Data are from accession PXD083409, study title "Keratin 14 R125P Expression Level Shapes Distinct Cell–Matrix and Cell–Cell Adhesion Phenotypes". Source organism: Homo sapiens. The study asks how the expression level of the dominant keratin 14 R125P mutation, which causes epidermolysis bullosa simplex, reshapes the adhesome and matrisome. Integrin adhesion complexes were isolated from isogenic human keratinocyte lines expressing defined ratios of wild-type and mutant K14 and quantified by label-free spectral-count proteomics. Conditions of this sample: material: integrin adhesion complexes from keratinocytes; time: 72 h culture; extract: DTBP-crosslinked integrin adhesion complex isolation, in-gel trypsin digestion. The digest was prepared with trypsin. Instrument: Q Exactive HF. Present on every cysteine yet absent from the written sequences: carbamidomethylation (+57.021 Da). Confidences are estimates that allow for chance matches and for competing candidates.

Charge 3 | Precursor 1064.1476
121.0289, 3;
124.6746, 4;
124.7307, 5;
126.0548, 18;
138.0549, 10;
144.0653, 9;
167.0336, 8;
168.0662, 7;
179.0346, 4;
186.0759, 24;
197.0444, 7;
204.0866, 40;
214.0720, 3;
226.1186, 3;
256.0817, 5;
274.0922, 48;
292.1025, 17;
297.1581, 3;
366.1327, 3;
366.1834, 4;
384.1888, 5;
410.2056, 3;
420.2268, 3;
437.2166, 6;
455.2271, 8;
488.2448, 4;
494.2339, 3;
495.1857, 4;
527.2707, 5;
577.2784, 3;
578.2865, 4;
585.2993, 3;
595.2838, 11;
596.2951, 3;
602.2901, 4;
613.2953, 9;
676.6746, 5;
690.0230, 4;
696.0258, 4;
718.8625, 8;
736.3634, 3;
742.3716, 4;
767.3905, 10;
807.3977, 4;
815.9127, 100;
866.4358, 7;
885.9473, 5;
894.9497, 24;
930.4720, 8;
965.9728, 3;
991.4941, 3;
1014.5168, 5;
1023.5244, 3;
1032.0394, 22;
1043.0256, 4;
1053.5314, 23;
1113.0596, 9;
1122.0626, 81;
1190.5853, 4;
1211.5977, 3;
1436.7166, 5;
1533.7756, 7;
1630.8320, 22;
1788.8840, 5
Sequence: ASGPAAGTPPPQSAPPKENPSER and O-linked sugar of composition HexNAc1Hex1NeuAc2 (+947.323 Da), position not fixed by the fragments (prob. 90%)
Precursor neutral mass: 3189.421 Da
Assigned peaks: [(138.0549, "HexNAc fragment oxonium"), (144.0653, "HexNAc fragment oxonium"), (168.0662, "HexNAc-2H2O oxonium"), (186.0759, "HexNAc-H2O oxonium"), (204.0866, "HexNAc oxonium"), (226.1186, "PQ internal"), (274.0922, "NeuAc-H2O oxonium"), (292.1025, "NeuAc oxonium"), (297.1581, "GPAA internal"), (366.1834, "b5-H2O"), (384.1888, "b5"), (410.2056, "PPQS internal"), (420.2268, "PPPQ internal"), (437.2166, "b6-H2O"), (455.2271, "b6"), (488.2448, "y4"), (494.2339, "b7-H2O"), (527.2707, "y9^2"), (585.2993, "a8"), (595.2838, "b8-H2O"), (602.2901, "y5"), (613.2953, "b8"), (676.6746, "y20^3"), (718.8625, "y13^2"), (767.3905, "y14^2"), (807.3977, "b10"), (815.9127, "y15^2"), (866.4358, "y16^2"), (885.9473, "y17-H2O^2"), (894.9497, "y17^2"), (930.4720, "y18^2"), (965.9728, "y19^2"), (1014.5168, "y20^2"), (1043.0256, "y21^2"), (1053.5314, "y9"), (1122.0626, "Y0^2"), (1190.5853, "b14"), (1211.5977, "y11"), (1436.7166, "y13"), (1533.7756, "y14"), (1630.8320, "y15"), (1788.8840, "y17")]